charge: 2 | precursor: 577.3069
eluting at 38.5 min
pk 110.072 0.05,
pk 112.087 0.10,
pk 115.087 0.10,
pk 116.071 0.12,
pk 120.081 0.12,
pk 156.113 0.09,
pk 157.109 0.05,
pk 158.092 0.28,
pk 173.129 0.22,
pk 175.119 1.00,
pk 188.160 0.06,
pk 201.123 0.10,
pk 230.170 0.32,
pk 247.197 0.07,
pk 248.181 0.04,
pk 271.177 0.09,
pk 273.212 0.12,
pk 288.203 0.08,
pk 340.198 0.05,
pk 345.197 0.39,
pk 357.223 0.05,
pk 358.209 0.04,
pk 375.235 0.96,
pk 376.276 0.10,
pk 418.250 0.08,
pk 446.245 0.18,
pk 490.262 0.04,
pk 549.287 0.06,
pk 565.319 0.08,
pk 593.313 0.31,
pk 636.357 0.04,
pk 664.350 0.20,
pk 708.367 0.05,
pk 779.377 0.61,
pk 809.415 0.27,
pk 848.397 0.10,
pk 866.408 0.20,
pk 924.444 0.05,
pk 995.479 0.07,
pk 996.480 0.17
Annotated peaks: y1 = 175.119 | y2 = 288.203 | y3 = 375.235 | y4 = 490.262 | y6 = 708.367 | y7 = 809.415 | b1 = 345.197 | b2 = 446.245 | b3 = 593.313 | b4 = 664.350 | b5 = 779.377 | b6 = 866.408 | y1-H2O = 157.109 | y1-NH3 = 158.092 | y2-NH3 = 271.177 | y3-H2O = 357.223 | y3-NH3 = 358.209 | b6-H2O = 848.397 | a2 = 418.250 | a3 = 565.319 | a4 = 636.357 | int. SL-CO = 173.129 | int. SL = 201.123 | immonium R-NH3 = 112.087 | immonium F = 120.081 | cleaved tag = 230.170
Putative peptide: [TMT6plex]-DTFADSLR (0.99)
Elemental formula: C47[13C]4H81N12[15N]O17 | Calculated mass: 1152.5978 Da | Precursor error: +1.3 ppm | Cleavages seen: 7 of 7 | Species: Mus musculus | Observed mass: 1152.599 Da | Residues the ladder does not order: none

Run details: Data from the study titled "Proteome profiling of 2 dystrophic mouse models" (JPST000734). Source species: Mus musculus. Experimental condition: strain: C57BL/6 background; material: tibialis anterior muscle; health: mixed: healthy and Duchenne muscular dystrophy models; time: 16 weeks of age; multiplexed genotypes: wild type, mdx, mdx52 (3 mice each); fraction: IEF fraction 19. The peptides result from digestion with trypsin. The spectra come from Q Exactive, and fragmentation was by HCD.